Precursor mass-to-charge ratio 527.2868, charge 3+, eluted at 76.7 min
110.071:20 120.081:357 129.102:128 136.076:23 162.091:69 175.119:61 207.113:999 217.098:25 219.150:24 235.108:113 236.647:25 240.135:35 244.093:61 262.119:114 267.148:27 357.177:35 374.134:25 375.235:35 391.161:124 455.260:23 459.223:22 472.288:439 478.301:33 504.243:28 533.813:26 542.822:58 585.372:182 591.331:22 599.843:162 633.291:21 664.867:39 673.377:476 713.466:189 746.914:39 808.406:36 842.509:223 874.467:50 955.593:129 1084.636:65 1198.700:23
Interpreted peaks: [(175.119, "y1"), (375.235, "y3"), (472.288, "y4"), (236.647, "y4²⁺"), (585.372, "y5"), (713.466, "y6"), (842.509, "y7"), (955.593, "y8"), (478.301, "y8²⁺"), (1084.636, "y9"), (542.822, "y9²⁺"), (599.843, "y10²⁺"), (673.377, "y11²⁺"), (746.914, "y12²⁺"), (235.108, "b2"), (455.260, "y4-NH3"), (533.813, "y9-H2O²⁺"), (591.331, "y10-NH3²⁺"), (664.867, "y11-NH3²⁺"), (217.098, "b2-H2O"), (207.113, "a2"), (244.093, "int(NE)"), (262.119, "int(FN)"), (357.177, "int(NEL)"), (391.161, "int(FNE)"), (504.243, "int(FNEL)"), (120.081, "immonium F")]
Possible sequences:
  SFFNELEKLPSLR (0.99)
Modifications: none | Formula: C73H114N18O21 | Monoisotopic mass: 1578.8406 Da | Precursor error: -1.3 ppm | Bonds covered: 11 of 12 | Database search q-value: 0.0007 | Protein match: Tubulin-specific chaperone E (TBCE, Q15813) | Protein positions: 323-335 | Order not fixed by the main ion series: S11-L12

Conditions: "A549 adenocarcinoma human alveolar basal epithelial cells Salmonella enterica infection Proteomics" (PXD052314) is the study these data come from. Organisms in this study: Escherichia coli and Homo sapiens. Conditions of this sample: strain: A549; material: cells. The samples were not digested with a protease. How were the spectra acquired? On Orbitrap Exploris 480, using HCD.